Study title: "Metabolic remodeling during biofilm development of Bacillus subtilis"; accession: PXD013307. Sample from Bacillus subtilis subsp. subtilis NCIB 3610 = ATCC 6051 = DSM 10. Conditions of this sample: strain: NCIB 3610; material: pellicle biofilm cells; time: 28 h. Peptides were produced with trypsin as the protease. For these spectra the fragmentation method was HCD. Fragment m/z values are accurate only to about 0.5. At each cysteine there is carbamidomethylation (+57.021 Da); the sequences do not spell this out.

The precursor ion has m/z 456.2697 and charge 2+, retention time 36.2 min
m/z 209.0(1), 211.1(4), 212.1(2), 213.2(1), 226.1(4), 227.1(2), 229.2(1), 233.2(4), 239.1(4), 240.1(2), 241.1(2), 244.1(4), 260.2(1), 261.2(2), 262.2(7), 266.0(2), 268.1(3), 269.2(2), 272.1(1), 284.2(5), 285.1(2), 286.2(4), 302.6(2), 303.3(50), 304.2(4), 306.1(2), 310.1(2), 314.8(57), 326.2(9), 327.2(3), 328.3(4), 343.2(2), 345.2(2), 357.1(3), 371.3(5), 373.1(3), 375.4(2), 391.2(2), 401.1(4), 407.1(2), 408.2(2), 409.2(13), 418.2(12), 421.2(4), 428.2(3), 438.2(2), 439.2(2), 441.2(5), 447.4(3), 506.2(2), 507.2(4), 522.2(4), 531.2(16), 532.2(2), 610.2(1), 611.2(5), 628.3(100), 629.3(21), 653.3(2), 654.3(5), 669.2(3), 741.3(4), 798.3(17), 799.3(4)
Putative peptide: LGLPLDQR
Reliability: secure, 99%
Competing matches: nothing close
Modified residues: none | Theoretical neutral mass: 910.5236 Da | Mass error: +1.3 ppm | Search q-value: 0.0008 | Species: Bacillus subtilis | Observed mass: 910.525 Da | Residues whose order the peaks leave open: Q7-R8
Peak identities: 284.2 (b3), 303.3 (y2), 314.8 (y5++), 401.1 (y3-NH3), 418.2 (y3), 531.2 (y4), 532.2 (y4 iso1), 628.3 (y5), 629.3 (y5 iso1), 741.3 (y6), 798.3 (y7), 799.3 (y7 iso1)